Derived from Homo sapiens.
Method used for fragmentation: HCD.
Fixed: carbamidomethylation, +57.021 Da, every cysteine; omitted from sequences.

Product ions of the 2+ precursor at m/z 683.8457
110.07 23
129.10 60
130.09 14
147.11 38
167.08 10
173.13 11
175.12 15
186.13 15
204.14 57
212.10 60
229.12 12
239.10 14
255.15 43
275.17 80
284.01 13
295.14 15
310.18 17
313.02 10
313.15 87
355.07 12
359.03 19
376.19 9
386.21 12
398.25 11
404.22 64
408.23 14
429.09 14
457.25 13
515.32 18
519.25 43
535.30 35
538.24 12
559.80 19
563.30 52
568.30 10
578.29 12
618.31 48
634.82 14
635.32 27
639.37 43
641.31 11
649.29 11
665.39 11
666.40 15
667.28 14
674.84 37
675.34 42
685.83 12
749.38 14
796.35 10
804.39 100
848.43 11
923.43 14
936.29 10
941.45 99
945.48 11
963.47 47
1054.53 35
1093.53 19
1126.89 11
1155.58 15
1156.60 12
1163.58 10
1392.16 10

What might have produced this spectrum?
#1 PNTLHWVDEAGK	high, 99%

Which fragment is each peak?
y1 +K (147.11) | y2 +G (204.14) | y3 +A (275.17) | y4 +E (404.22) | y5 +D (519.25) | y6 +V (618.31) | y7 +W (804.39) | y8 +H (941.45) | y9 +L (1054.53) | y10 +T (1155.58) | y10(2+) (578.29) | y11(2+) +N (635.32) | b2 +PN (212.10) | b3 +T (313.15) | b5 +LH (563.30) | b6 +W (749.38) | b7 +V (848.43) | b8 +D (963.47) | y1-18 (129.10) | y1-17 (130.09) | y2-18 (186.13) | y4-18 (386.21) | y8-18 (923.43) | b3-18 (295.14) | b4-18 (408.23) | b9-17(2+) (538.24) | a5 (535.30) | p-18(2+) (674.84) | p-17(2+) (675.34) | immonium H (110.07)

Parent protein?
Transferrin receptor protein 2 (TFR2, Q9UP52), residues 208 to 219.